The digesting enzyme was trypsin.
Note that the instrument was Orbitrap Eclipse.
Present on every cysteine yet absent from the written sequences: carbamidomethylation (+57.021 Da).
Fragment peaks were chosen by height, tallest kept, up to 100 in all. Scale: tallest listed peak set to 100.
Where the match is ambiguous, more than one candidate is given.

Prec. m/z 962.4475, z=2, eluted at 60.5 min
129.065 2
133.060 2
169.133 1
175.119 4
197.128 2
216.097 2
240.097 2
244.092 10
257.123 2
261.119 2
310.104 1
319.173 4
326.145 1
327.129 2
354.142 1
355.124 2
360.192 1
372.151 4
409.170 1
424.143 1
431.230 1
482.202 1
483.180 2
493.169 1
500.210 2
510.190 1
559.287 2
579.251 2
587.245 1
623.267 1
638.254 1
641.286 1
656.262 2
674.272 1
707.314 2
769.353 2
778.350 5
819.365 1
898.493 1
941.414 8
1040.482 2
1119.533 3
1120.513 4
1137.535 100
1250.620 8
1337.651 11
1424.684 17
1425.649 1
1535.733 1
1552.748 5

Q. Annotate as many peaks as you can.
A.
mz,ion
175.119,y1 +R
319.173,y3 +GS
579.251,y5 +ME
707.314,y6 +Q
778.350,y7 +A
941.414,y8 +Y
1040.482,y9 +V
1137.535,y10 +P
1250.620,y11 +I
1337.651,y12 +S
1424.684,y13 +S
1552.748,y14 +Q
129.065,b2 +GA
244.092,b3 +D
372.151,b4 +Q
500.210,b5 +Q
587.245,b6 +S
674.272,b7 +S
1119.533,y10-H2O
1120.513,y10-NH3
354.142,b4-H2O
355.124,b4-NH3
482.202,b5-H2O
483.180,b5-NH3
656.262,b7-H2O
769.353,b8-H2O
216.097,a3
169.133,int PV-CO
197.128,int PV
257.123,int QQ
360.192,int PVY
431.230,int PVYA
559.287,int PVYAQ

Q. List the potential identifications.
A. GADQQSSIPVYAQMEGSR (prob. 0.99)

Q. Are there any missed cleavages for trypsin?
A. Zero missed sites.